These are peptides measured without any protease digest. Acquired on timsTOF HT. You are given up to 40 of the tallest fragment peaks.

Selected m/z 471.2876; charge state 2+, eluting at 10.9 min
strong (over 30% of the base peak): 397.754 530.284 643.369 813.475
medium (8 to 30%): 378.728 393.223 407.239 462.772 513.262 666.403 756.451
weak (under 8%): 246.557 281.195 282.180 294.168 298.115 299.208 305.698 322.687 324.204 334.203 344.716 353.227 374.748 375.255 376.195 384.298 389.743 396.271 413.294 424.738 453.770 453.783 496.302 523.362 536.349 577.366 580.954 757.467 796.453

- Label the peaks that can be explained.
  393.223: y3
530.284: y4
643.369: y5
756.451: y6
378.728: y6^2
813.475: y7
407.239: y7^2
299.208: b3
353.227: b6^2
376.195: y3-NH3
513.262: y4-NH3
796.453: y7-NH3
281.195: b3-H2O
282.180: b3-NH3
344.716: b6-NH3^2
462.772: parent-NH3^2
294.168: internal-HR

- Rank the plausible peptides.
  KGLLHRAF, probability 99%

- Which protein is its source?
  Isopentenyl-diphosphate delta-isomerase 2 (Idi2, Q8BFZ6), residues 47 to 54 (other genes whose proteins hold it: 1).